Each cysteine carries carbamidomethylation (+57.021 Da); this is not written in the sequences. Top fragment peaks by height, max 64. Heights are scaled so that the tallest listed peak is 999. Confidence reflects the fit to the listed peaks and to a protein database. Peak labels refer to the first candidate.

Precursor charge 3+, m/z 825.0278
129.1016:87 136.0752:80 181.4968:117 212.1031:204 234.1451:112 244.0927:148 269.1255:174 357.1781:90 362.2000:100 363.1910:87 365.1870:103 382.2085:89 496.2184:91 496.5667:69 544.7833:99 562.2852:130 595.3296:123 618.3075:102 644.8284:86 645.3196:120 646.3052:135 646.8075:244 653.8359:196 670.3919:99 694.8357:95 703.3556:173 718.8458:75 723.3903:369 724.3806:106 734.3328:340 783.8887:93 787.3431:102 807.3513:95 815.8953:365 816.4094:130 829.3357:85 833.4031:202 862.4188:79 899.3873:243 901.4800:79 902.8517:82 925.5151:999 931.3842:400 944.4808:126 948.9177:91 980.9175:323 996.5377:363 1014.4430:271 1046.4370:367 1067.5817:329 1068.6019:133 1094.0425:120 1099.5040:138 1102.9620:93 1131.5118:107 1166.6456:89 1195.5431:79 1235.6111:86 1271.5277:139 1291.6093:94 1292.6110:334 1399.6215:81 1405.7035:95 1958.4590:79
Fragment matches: 931.3842 y16(2+), 1046.4370 y18(2+), 734.3328 y7, 980.9175 y17(2+), 1014.4430 y18-64(2+), 899.3873 y16-64(2+), 212.1031 b2, 833.4031 y8, 269.1255 b3, 1271.5277 y11, 562.2852 y5, 234.1451 y2, 365.1870 b4-17, 362.2000 y3, 948.9177 y17-64(2+), 496.2184 b5-17, 382.2085 b4, 129.1016 y1-18, 1399.6215 y12, 136.0752 immonium Y
Proposed sequence: NPGIMVGM(+15.99)EEKDCYVGDEAQSK - secure, 99%
Modified residues: oxidation on M8
Precursor error: +0.3 ppm
Share of listed intensity explained: 34%
Cleavages seen: 12 of 21
From protein: Actin (ACT1, P53476)
Organism: Toxoplasma gondii
Neutral mass: 2472.062 Da

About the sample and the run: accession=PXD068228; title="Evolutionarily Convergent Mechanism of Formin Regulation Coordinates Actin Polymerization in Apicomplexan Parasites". The sample was obtained from Toxoplasma gondii ME49. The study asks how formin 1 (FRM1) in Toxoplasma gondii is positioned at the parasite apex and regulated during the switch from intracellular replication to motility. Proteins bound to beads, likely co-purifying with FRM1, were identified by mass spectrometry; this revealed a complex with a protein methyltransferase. Conditions of this sample: strain: ME49; extract: in-gel tryptic digest. The protein sample was treated with trypsin for digestion. Run on Orbitrap Eclipse.